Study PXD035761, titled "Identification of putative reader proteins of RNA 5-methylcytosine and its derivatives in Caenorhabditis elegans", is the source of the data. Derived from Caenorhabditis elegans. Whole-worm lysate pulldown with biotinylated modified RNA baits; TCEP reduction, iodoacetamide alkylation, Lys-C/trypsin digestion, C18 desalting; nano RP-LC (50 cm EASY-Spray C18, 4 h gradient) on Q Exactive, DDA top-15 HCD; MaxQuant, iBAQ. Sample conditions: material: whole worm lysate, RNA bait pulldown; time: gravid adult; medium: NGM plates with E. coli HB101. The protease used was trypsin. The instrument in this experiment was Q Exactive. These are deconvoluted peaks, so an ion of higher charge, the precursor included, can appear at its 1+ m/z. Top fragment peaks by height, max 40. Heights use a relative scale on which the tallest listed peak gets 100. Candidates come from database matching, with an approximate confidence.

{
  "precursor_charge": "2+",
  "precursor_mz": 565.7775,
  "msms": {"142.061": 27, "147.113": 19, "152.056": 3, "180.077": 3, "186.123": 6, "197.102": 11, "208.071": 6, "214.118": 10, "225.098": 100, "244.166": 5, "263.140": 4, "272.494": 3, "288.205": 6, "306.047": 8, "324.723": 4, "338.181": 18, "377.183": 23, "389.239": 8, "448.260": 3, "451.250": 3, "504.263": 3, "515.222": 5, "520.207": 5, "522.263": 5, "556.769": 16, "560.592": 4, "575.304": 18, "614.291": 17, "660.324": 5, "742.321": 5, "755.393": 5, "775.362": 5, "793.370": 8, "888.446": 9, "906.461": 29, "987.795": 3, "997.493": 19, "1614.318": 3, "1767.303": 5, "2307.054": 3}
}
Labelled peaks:
147.11,y1 +K
389.24,y3 +IE
504.26,y4 +D
575.30,y5 +A
793.37,y6 +W[+31.9898]
906.46,y7 +L
522.26,y8++ +H
225.10,b2 +SH
338.18,b3 +L
742.32,b6 +W[+31.9898]AD
775.36,y6-H2O
888.45,y7-H2O
197.10,a2
556.77,prec-H2O++
Peptide: SHLW[+31.9898]ADIEK (90%)
Modified residues: dioxidation on W4
Chemical formula: C50H75N13O17
Theoretical neutral mass: 1129.5404 Da
Explained intensity: 58%
Bond coverage: 7 of 8
Source protein: Large ribosomal subunit protein uL4 (rpl-4, O02056)
Residues: 173-181
Measured neutral mass: 1129.540 Da
Order not shown by the fragments: I7-E8